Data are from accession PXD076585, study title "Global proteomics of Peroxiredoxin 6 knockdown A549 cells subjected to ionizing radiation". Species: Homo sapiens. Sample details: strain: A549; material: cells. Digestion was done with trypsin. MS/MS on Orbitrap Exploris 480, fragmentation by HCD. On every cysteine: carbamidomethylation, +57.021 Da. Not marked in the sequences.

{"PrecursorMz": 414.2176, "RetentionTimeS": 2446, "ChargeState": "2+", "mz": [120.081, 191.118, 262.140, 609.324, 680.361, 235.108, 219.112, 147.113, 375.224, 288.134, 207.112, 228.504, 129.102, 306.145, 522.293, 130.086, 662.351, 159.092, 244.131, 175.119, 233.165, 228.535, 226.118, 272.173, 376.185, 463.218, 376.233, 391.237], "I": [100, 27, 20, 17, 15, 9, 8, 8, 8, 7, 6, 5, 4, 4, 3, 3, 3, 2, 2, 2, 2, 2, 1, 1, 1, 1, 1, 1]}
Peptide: unassigned